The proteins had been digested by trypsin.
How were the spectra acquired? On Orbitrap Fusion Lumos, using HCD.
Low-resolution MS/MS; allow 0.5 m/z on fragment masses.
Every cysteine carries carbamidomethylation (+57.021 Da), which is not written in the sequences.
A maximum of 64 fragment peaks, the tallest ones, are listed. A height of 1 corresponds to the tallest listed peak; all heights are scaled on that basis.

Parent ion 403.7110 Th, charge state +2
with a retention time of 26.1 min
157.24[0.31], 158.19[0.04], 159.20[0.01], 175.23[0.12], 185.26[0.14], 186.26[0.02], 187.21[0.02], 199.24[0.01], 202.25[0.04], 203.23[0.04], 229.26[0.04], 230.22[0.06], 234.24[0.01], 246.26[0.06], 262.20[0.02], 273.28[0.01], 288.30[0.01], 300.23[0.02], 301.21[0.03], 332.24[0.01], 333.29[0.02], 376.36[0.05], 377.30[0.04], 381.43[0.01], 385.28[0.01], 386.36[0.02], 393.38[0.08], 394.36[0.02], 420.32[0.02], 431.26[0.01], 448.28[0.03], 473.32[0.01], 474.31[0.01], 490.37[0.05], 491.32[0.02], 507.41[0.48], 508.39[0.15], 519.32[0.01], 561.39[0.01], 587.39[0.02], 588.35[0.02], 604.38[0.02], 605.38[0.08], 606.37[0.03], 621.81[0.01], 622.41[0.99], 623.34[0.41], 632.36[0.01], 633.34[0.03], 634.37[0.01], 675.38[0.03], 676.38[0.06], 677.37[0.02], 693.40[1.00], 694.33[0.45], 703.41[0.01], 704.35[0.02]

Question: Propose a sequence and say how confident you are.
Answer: LADNFAR
Estimated confidence: confident, 99%

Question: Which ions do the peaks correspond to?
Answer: a2 at 157.24 | y1 at 175.23 | b2 at 185.26 | y2-NH3 at 229.26 | y2 at 246.26 | b3 at 300.23 | y3-NH3 at 376.36 | y3 at 393.38 | y3 iso1 at 394.36 | y4-NH3 at 490.37 | y4-NH3 iso1 at 491.32 | y4 at 507.41 | y4 iso1 at 508.39 | y5-NH3 at 605.38 | y5-NH3 iso1 at 606.37 | y5 at 622.41 | y5 iso1 at 623.34 | y6-H2O at 675.38 | y6-NH3 at 676.38 | y6-NH3 iso1 at 677.37 | y6 at 693.40 | y6 iso1 at 694.33

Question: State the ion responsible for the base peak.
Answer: Peak at m/z 693.40, assigned y6: the last 6 residues (ADNFAR), charge 1+.

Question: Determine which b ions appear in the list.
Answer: b2 and b3.